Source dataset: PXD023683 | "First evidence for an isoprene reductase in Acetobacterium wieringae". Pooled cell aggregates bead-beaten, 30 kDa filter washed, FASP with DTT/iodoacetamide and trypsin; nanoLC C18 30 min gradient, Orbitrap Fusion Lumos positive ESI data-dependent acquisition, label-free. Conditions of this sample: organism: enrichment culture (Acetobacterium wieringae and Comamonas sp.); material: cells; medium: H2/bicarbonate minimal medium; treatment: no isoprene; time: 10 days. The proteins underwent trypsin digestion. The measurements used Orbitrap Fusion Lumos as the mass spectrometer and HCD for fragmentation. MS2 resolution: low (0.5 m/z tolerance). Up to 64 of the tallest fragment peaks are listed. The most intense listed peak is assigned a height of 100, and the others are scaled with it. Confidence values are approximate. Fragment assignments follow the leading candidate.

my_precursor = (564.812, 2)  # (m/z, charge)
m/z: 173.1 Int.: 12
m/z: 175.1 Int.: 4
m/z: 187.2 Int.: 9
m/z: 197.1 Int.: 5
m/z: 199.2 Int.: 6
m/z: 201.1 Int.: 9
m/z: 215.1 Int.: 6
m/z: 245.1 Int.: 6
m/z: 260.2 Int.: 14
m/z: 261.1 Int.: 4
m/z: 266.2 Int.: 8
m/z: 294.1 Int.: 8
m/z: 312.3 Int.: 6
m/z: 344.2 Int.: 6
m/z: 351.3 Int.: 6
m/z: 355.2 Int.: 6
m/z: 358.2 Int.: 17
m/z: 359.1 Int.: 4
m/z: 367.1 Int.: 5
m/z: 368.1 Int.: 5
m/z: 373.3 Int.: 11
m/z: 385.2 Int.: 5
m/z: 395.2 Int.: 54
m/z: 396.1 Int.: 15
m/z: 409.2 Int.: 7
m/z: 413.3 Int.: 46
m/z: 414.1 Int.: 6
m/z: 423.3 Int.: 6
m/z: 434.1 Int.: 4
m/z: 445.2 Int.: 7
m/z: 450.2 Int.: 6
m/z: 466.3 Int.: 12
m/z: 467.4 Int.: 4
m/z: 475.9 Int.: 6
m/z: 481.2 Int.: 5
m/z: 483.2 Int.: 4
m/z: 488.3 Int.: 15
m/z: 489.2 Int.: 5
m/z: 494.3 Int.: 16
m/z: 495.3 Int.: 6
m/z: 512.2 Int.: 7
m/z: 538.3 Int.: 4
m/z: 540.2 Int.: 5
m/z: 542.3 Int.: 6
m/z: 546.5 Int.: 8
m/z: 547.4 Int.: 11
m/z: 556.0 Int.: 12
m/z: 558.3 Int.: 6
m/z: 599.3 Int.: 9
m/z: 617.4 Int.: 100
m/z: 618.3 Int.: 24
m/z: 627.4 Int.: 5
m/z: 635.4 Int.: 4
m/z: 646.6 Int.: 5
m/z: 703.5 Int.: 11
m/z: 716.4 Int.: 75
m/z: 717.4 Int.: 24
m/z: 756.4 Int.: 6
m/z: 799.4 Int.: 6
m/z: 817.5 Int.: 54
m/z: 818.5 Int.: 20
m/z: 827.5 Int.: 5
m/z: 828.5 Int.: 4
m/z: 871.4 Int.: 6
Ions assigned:
260.2 → y2 +LK
373.3 → y3 +L
488.3 → y4 +D
617.4 → y5 +E
716.4 → y6 +V
817.5 → y7 +T
409.2 → y7^2+
199.2 → b2 +[-17.0265]-QS
312.3 → b3 +L
413.3 → b4 +T
756.4 → b7 +VED
599.3 → y5-H2O
799.4 → y7-H2O
294.1 → b3-H2O
395.2 → b4-H2O
494.3 → b5-H2O
385.2 → a4
556.0 → precursor-H2O^2+
414.1 → b4 isotope
489.2 → y4 isotope
618.3 → y5 isotope
717.4 → y6 isotope
818.5 → y7 isotope
Best match: [-17.0265]-QSLTVEDLLK
Confidence: 99%
Other possibilities: none
Formula: C50H85N11O18; Calculated mass: 1127.6074 Da; Explained intensity: 66%; Cleavages seen: 7 of 9; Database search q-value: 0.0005